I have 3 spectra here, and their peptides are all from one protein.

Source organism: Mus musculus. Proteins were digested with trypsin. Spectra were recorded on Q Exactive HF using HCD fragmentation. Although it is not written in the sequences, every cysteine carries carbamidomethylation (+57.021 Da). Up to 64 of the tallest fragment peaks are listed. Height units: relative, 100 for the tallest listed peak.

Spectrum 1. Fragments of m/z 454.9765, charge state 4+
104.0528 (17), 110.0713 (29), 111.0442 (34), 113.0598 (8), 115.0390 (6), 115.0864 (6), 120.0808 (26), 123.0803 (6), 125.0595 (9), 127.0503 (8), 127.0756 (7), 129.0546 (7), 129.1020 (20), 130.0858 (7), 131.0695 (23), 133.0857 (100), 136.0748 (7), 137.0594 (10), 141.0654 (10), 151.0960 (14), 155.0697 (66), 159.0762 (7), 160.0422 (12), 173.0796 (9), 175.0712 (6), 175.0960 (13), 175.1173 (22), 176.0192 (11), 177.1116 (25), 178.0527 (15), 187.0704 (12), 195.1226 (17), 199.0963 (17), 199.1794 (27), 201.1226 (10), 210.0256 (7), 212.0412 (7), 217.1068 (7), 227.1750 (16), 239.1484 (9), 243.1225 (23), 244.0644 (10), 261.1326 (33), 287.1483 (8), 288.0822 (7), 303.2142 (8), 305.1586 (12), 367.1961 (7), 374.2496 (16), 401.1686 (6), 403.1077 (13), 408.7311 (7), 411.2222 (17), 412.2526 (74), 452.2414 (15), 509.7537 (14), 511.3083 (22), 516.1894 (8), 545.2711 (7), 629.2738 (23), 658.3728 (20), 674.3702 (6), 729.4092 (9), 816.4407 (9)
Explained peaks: 110.0713 [Imm-H]; 120.0808 [Imm-F]; 175.1173 [y1]; 199.1794 [a2]; 227.1750 [b2]; 288.0822 [int. GDD]; 303.2142 [y2]; 374.2496 [y3]; 403.1077 [int. GDDD]; 408.7311 [y7²⁺]; 452.2414 [y8²⁺]; 509.7537 [y9²⁺]; 511.3083 [y4]; 545.2711 [y10²⁺]; 629.2738 [b6]; 658.3728 [y5]; 729.4092 [y6]; 816.4407 [y7]
Call: LLGDDDVADSSAFHAKR
Est. probability: 0.99
Other contenders: none

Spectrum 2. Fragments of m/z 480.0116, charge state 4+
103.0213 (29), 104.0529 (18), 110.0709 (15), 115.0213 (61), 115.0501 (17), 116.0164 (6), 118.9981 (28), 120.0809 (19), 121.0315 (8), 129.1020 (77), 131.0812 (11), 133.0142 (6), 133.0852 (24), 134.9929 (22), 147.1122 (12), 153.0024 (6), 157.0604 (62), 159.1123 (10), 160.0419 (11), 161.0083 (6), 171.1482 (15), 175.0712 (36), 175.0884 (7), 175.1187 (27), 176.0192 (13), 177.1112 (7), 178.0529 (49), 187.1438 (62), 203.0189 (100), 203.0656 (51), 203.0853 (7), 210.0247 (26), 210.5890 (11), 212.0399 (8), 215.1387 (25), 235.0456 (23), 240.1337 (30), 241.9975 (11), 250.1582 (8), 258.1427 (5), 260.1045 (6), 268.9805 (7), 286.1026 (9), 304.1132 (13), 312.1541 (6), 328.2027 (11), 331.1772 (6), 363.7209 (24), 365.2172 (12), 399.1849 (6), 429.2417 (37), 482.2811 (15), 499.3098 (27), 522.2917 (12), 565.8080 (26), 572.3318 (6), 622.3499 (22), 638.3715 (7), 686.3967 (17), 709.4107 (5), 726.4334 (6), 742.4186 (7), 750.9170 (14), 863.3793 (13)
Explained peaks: 104.0529 [Imm-M]; 175.0712 [a2]; 175.1187 [y1]; 203.0656 [b2]; 250.1582 [y4²⁺]; 260.1045 [int. MAG]; 286.1026 [b3-H2O]; 304.1132 [b3]; 328.2027 [y6²⁺]; 363.7209 [y7²⁺]; 399.1849 [b4-H2O]; 429.2417 [y8²⁺]; 482.2811 [y4-NH3]; 499.3098 [y4]; 522.2917 [y10²⁺]; 565.8080 [y11²⁺]; 622.3499 [y12²⁺]; 638.3715 [y6-NH3]; 686.3967 [y13²⁺]; 709.4107 [y7-NH3]; 726.4334 [y7]; 750.9170 [y14²⁺]
Call: SDTIEKLSSVMAGVPARR
Est. probability: 0.99
Other contenders: none

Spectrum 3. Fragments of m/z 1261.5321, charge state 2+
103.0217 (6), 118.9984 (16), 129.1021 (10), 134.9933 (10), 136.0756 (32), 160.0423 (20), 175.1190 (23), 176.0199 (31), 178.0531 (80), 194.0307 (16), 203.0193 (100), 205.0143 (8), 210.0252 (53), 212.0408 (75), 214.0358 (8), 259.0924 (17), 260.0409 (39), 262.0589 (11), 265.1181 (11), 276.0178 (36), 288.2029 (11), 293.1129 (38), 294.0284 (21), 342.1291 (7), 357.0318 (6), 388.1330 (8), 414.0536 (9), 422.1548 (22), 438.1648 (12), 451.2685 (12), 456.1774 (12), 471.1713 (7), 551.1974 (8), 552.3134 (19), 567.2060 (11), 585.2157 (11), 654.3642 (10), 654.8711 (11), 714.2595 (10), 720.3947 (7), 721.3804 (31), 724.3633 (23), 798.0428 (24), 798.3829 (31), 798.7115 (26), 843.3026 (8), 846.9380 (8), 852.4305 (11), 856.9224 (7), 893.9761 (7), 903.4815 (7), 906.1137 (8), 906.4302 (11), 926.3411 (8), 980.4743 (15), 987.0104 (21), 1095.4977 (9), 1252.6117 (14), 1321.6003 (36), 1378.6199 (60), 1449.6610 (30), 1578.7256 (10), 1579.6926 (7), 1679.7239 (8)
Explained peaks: 136.0756 [Imm-Y]; 175.1190 [y1]; 265.1181 [a2]; 288.2029 [y2]; 293.1129 [b2]; 342.1291 [int. PED]; 388.1330 [int. EEE]; 422.1548 [int. YEE]; 438.1648 [b3-H2O]; 451.2685 [y3]; 456.1774 [b3]; 551.1974 [int. YEEE]; 552.3134 [y4]; 567.2060 [b4-H2O]; 585.2157 [b4]; 714.2595 [b5]; 724.3633 [y6]; 843.3026 [b6]; 852.4305 [y7]; 926.3411 [b7-H2O]; 980.4743 [y8]; 1095.4977 [y9]; 1321.6003 [y11]; 1378.6199 [y12]; 1449.6610 [y13]
Call: EYYEEETEAGPEDQQGDTYLR
Est. probability: 0.99
Other contenders: none

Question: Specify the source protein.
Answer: WD repeat-containing protein 62 (Wdr62, Q3U3T8).